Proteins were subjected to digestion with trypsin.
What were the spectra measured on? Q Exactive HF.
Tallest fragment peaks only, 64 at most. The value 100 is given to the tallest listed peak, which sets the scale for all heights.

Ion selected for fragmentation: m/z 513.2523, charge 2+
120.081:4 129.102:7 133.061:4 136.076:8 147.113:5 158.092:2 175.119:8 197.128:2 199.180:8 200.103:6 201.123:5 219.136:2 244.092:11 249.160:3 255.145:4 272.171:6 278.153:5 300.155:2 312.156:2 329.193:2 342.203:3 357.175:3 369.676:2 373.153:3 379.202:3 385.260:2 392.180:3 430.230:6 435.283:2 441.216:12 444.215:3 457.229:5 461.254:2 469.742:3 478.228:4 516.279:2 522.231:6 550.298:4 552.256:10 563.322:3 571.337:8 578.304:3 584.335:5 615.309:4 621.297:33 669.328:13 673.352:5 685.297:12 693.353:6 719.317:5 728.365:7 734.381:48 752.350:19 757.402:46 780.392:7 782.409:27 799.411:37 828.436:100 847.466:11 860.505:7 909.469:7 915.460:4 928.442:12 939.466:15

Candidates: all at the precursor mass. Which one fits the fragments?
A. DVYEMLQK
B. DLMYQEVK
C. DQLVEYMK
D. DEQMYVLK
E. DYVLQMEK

Answer: C
Per candidate, the matched b and y ions number 1 for A, 1 for B, 7 for C, 1 for D and 1 for E.

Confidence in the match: 98%
Ions assigned: 782.409 y6, 669.328 y5, 441.216 y3, 244.092 b2, 136.076 immonium Y, 129.102 y1-H2O, 278.153 y2, 147.113 y1, 357.175 b3